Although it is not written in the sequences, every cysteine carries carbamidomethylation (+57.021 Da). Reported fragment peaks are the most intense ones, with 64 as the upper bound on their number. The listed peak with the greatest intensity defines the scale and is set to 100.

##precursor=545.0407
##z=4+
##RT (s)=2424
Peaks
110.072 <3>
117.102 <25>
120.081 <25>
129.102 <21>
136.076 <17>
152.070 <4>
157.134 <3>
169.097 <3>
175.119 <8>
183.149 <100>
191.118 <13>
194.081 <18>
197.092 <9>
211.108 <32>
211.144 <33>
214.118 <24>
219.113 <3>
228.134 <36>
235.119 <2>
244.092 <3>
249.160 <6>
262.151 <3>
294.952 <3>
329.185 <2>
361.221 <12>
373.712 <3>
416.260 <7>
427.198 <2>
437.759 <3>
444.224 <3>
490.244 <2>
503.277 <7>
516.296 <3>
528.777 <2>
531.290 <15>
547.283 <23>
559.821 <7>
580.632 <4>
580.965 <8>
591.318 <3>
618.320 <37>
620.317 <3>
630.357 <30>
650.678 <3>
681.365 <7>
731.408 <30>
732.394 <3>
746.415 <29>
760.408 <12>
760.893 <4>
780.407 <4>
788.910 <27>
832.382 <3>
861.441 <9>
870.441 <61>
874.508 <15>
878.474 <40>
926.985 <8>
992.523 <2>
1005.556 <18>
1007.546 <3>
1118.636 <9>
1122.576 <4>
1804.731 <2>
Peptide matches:
#1 VQPIYGGTNEIM[Oxidation]KELIARE, very likely
PTMs: oxidation on M12; Chemical formula: C95H157N25O31S; Bonds covered: 8 of 18; Protein match: Long-chain specific acyl-CoA dehydrogenase, mitochondrial (ACADL, P28330); Protein's organism: Homo sapiens; Precursor neutral mass: 2176.134 Da; Order not fixed by the main ion series: V1-Q2, G7-T8, N9-E10, M12-E19
Peak assignments: 1005.556 (y8), 503.277 (y8^2), 1118.636 (y9 +I), 559.821 (y9^2), 681.365 (y11^2 +NE), 760.408 (y13^2 +GT), 788.910 (y14^2 +G), 870.441 (y15^2 +Y), 580.632 (y15^3), 926.985 (y16^2 +I), 618.320 (y16^3), 650.678 (y17^3 +P), 228.134 (b2 +VQ), 861.441 (y15-H2O^2), 211.108 (b2-NH3), 136.076 (imm(Y)), 580.965 (y15^3 13C)

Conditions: Sample source (organism): Homo sapiens. The peptide ions were fragmented by HCD.